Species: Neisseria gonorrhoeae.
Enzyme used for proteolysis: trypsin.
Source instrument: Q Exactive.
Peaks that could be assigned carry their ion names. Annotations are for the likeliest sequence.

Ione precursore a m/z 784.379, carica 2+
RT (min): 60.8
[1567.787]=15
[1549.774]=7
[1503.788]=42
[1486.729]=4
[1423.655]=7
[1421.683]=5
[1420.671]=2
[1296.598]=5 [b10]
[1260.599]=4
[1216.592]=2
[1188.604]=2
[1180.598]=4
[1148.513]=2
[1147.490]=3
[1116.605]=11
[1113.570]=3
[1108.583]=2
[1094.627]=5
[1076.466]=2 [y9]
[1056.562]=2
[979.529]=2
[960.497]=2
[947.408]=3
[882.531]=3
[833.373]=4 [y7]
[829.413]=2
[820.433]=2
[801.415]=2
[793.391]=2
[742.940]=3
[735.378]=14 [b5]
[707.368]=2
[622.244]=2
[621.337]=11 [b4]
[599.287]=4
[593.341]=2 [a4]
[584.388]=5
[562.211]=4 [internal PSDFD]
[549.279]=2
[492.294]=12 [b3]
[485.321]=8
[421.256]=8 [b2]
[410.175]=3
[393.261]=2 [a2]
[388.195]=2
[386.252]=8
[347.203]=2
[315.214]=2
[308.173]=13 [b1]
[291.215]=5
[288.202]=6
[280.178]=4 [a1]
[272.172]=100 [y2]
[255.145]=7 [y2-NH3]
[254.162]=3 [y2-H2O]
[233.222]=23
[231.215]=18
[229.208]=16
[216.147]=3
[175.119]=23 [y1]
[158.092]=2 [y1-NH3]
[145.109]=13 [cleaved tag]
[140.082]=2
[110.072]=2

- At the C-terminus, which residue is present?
  Arginine (R).

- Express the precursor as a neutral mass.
  The m/z less the proton mass (1.00728), all multiplied by 2, is 1566.743 Da.

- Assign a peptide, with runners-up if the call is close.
  1) (+144.10)-YLAENPSDFDPR (0.99)

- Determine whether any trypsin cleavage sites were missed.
  No.

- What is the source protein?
  Fructose-1,6-bisphosphate aldolase (fda, A0A1D3HPF5), residues 291 to 302.

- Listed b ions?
  b1, b2, b3, b4, b5 and b10.

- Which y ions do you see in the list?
  y1, y2, y7 and y9.